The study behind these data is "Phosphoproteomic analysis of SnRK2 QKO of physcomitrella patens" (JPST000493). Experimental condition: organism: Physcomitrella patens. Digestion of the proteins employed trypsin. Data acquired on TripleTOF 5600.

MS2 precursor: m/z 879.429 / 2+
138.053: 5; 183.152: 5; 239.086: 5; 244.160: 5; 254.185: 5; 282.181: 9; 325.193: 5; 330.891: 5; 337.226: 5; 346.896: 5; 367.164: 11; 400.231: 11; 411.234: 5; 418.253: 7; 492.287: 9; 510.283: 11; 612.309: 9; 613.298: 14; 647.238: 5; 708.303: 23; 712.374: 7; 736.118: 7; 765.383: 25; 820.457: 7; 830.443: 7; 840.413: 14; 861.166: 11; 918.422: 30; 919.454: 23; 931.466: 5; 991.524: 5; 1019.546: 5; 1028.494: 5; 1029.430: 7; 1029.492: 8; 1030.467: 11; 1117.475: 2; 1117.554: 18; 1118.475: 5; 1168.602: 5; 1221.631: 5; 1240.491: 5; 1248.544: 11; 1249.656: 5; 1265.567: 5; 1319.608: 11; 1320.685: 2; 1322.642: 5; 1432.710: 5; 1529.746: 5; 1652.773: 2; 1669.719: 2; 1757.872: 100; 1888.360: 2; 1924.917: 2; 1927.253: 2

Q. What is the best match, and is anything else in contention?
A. EVPLAMAQPIPEGT(ph)PK
Chance of being right: 99%
Could also be: n/a

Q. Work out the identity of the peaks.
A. y8 = 918.422 | y14^2 = 765.383 | y6 = 708.303 | b9-18 = 919.454 | b8 = 840.413 | b5 = 510.283 | y12 = 1319.608 | internal PLA = 282.181 | b5-18 = 492.287 | b7 = 712.374 | y8-98 = 820.457 | precursor-98^2 = 830.443 | y12-98 = 1221.631 | y10-98 = 1019.546 | y9-18 = 1028.494 | y13 = 1432.710 | y14 = 1529.746

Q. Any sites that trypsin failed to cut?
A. Zero.